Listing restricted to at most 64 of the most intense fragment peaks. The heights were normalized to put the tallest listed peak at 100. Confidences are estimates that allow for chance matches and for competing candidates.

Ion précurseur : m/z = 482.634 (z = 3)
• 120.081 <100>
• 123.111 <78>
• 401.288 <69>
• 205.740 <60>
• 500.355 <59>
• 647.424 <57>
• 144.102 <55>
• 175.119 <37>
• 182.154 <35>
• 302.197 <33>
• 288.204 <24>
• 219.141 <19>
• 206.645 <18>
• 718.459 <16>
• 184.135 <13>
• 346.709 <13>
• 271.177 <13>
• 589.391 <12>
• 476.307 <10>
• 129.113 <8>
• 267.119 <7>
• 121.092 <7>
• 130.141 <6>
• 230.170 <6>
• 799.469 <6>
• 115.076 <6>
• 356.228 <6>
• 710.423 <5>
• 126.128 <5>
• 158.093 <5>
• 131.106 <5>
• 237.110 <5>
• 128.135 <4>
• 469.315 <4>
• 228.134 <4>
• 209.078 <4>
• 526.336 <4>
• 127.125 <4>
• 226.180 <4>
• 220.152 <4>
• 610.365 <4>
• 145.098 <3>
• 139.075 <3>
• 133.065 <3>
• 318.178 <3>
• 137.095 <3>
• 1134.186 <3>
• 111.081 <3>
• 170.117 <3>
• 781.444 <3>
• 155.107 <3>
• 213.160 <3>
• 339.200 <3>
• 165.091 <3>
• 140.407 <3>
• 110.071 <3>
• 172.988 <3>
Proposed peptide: KLNLGTTAFVLIR
Assignment confidence: 99%
Modified residues: none
Backbone bonds with an ion: 9 of 12
Protein match: Uncharacterized HTH-type transcriptional regulator PF0250 (PF0250, Q8U445)
Organism: Pyrococcus furiosus
Order not shown by the fragments: K1-N3
What each peak is: imm F at 120.08; imm R at 129.11; y1-NH3 at 158.09; y1 at 175.12; int. VL at 213.16; int. LN at 228.13; y2-NH3 at 271.18; y2 at 288.20; b3-NH3 at 339.20; b3 at 356.23; y3 at 401.29; b4 at 469.32; y4 at 500.36; b5 at 526.34; y5 at 647.42; b7-H2O at 710.42; y6 at 718.46; b8 at 799.47

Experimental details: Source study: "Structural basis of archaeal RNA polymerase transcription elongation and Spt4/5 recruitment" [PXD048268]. Sample organism: Pyrococcus furiosus. Conditions of this sample: material: His-tag affinity eluate from cell lysate; genotype: His-tagged rpoD (RNA polymerase subunit D); treatment: pulldown bait: His-tagged RNA polymerase; time: 12 hours growth; medium: half-strength SME with yeast extract, peptone, pyruvate; setting: 95 °C, anaerobic. Digestion was done with trypsin. Spectra from Q Exactive HF.